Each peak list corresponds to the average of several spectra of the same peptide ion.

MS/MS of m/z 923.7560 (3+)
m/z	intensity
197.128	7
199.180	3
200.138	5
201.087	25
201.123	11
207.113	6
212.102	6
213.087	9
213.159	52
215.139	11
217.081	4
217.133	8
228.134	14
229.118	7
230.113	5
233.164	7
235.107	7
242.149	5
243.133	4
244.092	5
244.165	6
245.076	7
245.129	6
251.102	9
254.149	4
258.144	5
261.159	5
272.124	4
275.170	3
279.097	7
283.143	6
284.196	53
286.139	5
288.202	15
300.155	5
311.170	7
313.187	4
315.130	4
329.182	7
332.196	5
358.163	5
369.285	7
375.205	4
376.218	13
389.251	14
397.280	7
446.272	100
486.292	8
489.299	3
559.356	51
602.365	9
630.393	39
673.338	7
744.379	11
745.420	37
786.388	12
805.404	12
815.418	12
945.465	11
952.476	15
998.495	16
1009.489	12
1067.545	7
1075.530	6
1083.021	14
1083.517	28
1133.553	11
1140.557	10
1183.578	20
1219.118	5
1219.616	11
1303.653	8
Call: LVALFGCGDQEDYAEYFCDALGTIR (confidence 0.90)
Modified residues: none
Chemical formula: C123H181N29O40S2
Calculated monoisotopic mass: 2768.2462 Da
Bond coverage: 9 of 24
Source protein: Flavodoxin 1 (fldA, P61949)
Protein positions: 82-106
Organism: Escherichia coli
Residues whose order the peaks leave open: L1-V2, F5-C18, I24-R25
Ion assignments:
m/z 446.27: y4
m/z 284.20: b3
m/z 213.16: b2
m/z 559.36: y5
m/z 630.39: y6
m/z 745.42: y7
m/z 201.09: internal AE
m/z 288.20: y2
m/z 389.25: y3
m/z 215.14: internal TI
m/z 1140.56: y10-H2O
m/z 251.10: internal DY-CO
m/z 197.13: internal TI-H2O
m/z 245.08: internal ED
m/z 235.11: internal YA
m/z 233.16: internal LF-CO
m/z 397.28: b4
m/z 279.10: internal DY
m/z 369.29: a4
m/z 207.11: internal YA-CO
m/z 332.20: internal ALF
m/z 261.16: internal LF
m/z 242.15: internal ALG
m/z 300.16: internal DAL
m/z 244.09: internal DQ
m/z 217.08: internal ED-CO

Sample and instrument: The sample derives from Escherichia coli. Fragmented by HCD.